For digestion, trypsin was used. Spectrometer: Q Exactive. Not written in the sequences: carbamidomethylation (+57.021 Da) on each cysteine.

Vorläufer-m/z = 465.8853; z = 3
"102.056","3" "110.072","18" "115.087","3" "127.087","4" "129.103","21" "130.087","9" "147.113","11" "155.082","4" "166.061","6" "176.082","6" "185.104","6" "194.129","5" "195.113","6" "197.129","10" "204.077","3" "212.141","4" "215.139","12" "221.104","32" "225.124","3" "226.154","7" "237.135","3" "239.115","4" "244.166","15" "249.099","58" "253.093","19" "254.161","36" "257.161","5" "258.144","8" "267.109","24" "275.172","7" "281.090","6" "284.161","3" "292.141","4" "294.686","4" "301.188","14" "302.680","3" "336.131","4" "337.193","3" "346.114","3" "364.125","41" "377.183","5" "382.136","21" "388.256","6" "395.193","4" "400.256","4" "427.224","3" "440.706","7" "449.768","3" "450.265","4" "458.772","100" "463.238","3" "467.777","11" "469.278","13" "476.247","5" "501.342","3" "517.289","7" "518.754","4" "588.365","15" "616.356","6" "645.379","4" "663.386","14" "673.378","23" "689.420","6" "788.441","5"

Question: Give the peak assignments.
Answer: 147.11 = y1+ +K; 244.17 = y2+ +P; 301.19 = y3+ +G; 400.26 = y4+ +V; 377.18 = y10+++; 267.11 = b2+ +EH; 382.14 = b3+ +D; 129.10 = y1-H2O+; 130.09 = y1-NH3+; 226.15 = y2-H2O+; 284.16 = y3-NH3+; 469.28 = y5-H3PO4+; 663.39 = y7-H3PO4+; 458.77 = y9-H3PO4++; 249.10 = b2-H2O+; 364.13 = b3-H2O+; 102.06 = a1+; 239.12 = a2+; 127.09 = internal GP-CO; 155.08 = internal GP; 195.11 = internal PP; 253.09 = internal HD; 254.16 = internal PR; 110.07 = immonium H

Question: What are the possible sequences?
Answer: EHDPRPPS[Phospho]VGPK
Match confidence: 0.99
Other possibilities: nothing close